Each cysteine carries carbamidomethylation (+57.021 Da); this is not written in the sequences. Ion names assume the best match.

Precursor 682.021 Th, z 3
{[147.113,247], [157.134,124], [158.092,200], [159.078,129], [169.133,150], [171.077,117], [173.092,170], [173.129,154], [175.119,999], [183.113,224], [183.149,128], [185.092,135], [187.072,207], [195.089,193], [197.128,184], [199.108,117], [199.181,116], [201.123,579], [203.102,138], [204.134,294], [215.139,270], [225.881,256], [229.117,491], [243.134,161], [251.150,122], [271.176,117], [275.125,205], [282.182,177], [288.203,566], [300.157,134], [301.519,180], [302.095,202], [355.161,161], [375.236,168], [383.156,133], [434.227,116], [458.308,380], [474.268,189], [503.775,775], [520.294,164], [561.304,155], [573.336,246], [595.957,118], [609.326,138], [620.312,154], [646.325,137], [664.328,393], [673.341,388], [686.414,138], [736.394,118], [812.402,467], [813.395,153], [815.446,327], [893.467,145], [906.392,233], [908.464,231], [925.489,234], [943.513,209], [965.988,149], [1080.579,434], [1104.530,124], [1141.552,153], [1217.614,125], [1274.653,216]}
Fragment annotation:
  175.119 y1 +R
  288.203 y2 +L
  474.268 y4 +GE
  573.336 y5 +V
  686.414 y6 +L
  815.446 y7 +E
  943.513 y8 +Q
  1080.579 y9 +H
  609.326 y10(2+) +H
  1274.653 y11 +G
  908.464 y16(2+)
  965.988 y17(2+) +D
  229.117 b2 +ID
  300.157 b3 +A
  158.092 y1-NH3
  271.176 y2-NH3
  201.123 a2
Proposed peptide: IDADLELGHHQELVGELR [confident, 99%]
Formula: C88H142N26O30
Calculated monoisotopic mass: 2043.0385 Da
Intensity explained: 36%
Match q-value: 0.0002

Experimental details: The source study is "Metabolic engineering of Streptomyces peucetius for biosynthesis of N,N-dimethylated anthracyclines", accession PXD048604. The sample derives from Streptomyces peucetius subsp. caesius. Enzyme: trypsin. Instrument used: Q Exactive HF. Fragmentation used: HCD.